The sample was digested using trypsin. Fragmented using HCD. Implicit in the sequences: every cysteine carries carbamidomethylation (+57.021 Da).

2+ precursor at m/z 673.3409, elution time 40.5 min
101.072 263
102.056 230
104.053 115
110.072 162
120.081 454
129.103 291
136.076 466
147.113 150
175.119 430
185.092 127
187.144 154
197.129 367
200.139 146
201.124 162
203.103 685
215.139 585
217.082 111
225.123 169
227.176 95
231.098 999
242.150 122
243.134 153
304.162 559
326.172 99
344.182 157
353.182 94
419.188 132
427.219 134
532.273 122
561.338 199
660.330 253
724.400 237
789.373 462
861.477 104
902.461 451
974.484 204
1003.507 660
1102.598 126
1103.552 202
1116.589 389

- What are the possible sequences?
  * ELESYYTATIR - fairly confident

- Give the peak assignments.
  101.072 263 ?
102.056 230 a1
104.053 115 ?
110.072 162 ?
120.081 454 ?
129.103 291 ?
136.076 466 Y immonium
147.113 150 ?
175.119 430 y1
185.092 127 ?
187.144 154 ?
197.129 367 ?
200.139 146 ?
201.124 162 ?
203.103 685 ?
215.139 585 a2
217.082 111 ?
225.123 169 b2-H2O
227.176 95 ?
231.098 999 ?
242.150 122 ?
243.134 153 b2
304.162 559 ?
326.172 99 ?
344.182 157 a3
353.182 94 ?
419.188 132 ?
427.219 134 ?
532.273 122 ?
561.338 199 y5
660.330 253 ?
724.400 237 y6
789.373 462 ?
861.477 104 ?
902.461 451 ?
974.484 204 y8
1003.507 660 ?
1102.598 126 ?
1103.552 202 y9
1116.589 389 ?

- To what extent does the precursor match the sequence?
  With a calculated m/z of 673.3353, the error comes to +8.2 ppm.

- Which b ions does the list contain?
  b2.

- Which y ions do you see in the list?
  y1, y5, y6, y8 and y9.

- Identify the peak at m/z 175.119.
  You are looking at y1 at m/z 175.119, which corresponds to the last residue (R), charge 1+.